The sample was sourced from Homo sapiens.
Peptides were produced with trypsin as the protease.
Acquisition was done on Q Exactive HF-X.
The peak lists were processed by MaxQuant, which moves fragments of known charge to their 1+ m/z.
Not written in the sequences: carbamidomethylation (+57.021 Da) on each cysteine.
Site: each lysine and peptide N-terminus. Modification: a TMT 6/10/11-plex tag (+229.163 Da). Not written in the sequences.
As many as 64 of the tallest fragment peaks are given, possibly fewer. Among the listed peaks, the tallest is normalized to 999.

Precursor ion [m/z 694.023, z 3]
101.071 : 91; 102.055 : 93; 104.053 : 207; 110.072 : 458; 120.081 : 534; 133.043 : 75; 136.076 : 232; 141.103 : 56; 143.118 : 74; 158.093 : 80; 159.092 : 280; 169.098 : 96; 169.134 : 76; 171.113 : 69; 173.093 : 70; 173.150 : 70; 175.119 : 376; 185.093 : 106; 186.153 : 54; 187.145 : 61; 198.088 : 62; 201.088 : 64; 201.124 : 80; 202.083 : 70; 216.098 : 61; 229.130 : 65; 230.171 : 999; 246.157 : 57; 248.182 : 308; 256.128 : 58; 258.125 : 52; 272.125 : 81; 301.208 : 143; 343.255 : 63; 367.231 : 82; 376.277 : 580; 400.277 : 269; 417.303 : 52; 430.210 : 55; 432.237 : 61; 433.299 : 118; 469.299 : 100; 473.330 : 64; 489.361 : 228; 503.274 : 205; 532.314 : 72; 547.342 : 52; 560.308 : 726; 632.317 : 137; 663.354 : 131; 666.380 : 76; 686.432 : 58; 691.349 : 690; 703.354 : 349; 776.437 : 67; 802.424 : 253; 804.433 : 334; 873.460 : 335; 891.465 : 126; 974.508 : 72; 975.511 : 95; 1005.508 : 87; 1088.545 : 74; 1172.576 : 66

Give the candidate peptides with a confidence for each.
AVCMLSNTTAVAEAWAR [high, 99%]

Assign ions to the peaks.
102.06 [E immonium], 104.05 [M immonium], 133.04 [C(cam) immonium], 143.12 [AV-CO internal], 158.09 [y(1)-NH3], 159.09 [W immonium], 171.11 [AV internal], 173.09 [TA internal], 175.12 [y(1)], 198.09 [NT-H2O internal], 201.09 [AE internal], 201.12 [LS internal], 202.08 [SN internal], 216.10 [NT internal], 229.13 [y(2)-NH3], 230.17 [whole tag], 246.16 [y(2)], 258.13 [AW internal], 272.13 [AEA internal], 301.21 [b(1)], 400.28 [b(2)], 432.24 [y(3)], 503.27 [y(4)], 532.31 [a(3)], 560.31 [b(3)], 632.32 [y(5)], 663.35 [a(4)], 691.35 [b(4)], 703.35 [y(6)], 776.44 [a(5)], 802.42 [y(7)], 804.43 [b(5)], 873.46 [y(8)], 891.47 [b(6)], 974.51 [y(9)], 1005.51 [b(7)], 1088.55 [b(8)-H2O], 1172.58 [y(11)-NH3]

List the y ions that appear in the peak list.
y1, y2, y3, y4, y5, y6, y7, y8 and y9.

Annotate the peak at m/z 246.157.
That's y(2) at m/z 246.157, in other words the last 2 residues (AR), charge 1+.